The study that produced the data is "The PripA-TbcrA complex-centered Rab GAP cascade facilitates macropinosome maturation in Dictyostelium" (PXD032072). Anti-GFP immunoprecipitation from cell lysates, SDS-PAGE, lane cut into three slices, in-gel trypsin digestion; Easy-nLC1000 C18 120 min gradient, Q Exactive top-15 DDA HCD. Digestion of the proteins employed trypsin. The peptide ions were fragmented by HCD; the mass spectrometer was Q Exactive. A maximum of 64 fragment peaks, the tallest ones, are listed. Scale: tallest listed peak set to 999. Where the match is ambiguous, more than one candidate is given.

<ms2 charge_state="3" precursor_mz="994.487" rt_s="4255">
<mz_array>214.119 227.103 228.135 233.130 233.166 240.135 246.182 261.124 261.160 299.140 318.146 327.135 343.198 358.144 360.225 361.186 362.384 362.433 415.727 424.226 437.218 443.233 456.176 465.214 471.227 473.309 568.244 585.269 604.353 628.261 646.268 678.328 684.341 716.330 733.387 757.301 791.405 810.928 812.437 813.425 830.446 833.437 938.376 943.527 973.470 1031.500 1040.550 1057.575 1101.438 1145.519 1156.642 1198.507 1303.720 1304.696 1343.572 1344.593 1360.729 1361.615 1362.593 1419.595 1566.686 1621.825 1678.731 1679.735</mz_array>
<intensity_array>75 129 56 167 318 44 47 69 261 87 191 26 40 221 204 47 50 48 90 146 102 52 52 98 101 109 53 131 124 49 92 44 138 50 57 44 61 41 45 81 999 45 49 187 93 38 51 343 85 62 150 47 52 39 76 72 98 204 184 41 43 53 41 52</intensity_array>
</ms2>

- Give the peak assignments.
  VN internal (214.119), EP internal (227.103), NL internal (228.135), PY-CO internal (233.130), a2 (233.166), y2 (246.182), PY internal (261.124), b2 (261.160), YY-CO internal (299.140), PYG internal (318.146), YY internal (327.135), y3-NH3 (343.198), PEM internal (358.144), y3 (360.225), FVN internal (361.186), y7^2 (415.727), b3 (424.226), YYE internal (456.176), PYGF internal (465.214), LPEM internal (471.227), y4 (473.309), PEMIN internal (585.269), y5 (604.353), PYGFVN internal (678.328), PEMINV internal (684.341), b5 (716.330), y6 (733.387), y14^2 (810.928), y7-H2O (812.437), y7-NH3 (813.425), y7 (830.446), y8 (943.527), b7 (973.470), y9-NH3 (1040.550), y9 (1057.575), b9 (1145.519), y10 (1156.642), y11 (1303.720), b11-H2O (1343.572), y12 (1360.729), b14 (1678.731), b14+i (1679.735)

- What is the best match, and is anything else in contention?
  1. LFYYEKEGDSEPYGFVNLPEMINVK - very strong, 99%

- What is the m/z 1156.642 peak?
  Peak at m/z 1156.642, assigned y10: the last 10 residues (VNLPEMINVK), charge 1+.